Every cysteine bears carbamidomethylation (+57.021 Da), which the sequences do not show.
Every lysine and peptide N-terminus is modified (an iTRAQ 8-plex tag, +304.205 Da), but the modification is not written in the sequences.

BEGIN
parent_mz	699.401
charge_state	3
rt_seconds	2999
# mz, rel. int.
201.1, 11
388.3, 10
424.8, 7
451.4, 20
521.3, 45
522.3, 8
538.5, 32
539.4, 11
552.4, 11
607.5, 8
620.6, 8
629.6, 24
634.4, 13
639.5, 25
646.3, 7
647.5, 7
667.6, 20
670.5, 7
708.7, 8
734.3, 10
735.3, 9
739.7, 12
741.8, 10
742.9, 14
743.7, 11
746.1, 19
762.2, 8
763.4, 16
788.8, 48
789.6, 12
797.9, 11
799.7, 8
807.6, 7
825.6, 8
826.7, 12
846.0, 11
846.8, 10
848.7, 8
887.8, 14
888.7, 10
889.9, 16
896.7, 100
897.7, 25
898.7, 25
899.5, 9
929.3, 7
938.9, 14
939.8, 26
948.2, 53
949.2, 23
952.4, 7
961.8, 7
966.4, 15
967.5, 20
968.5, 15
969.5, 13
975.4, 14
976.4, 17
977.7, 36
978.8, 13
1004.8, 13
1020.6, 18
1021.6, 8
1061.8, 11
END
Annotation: 424.8 y4(2+); 521.3 b2; 522.3 b2 13C; 538.5 y6(2+); 607.5 y2; 634.4 b3; 667.6 y8(2+); 763.4 b4; 788.8 y10(2+); 846.0 y11(2+); 848.7 y4; 961.8 b11(2+); 977.7 y5; 978.8 y5 13C; 1020.6 b6; 1021.6 b6 13C
Matches:
#1 TDLEQEVEQLKR - strong, 90%
Chemical formula: C76[13C]14H154N24[15N]2O30
Calculated mass: 2095.1735 Da
Bond coverage: 9 of 11
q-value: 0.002
Observed mass: 2095.181 Da
Order taken from the database: Q5-E6, Q9-L10

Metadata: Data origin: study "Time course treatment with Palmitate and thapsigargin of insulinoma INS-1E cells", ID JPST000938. The biological source of the sample is Rattus rattus. Recorded for this sample: material: INS-1E insulinoma cells; strain: INS-1E. Enzyme: trypsin. Spectra were acquired by CID fragmentation; the instrument was LTQ Orbitrap Velos. Fragment m/z values are accurate only to about 0.5.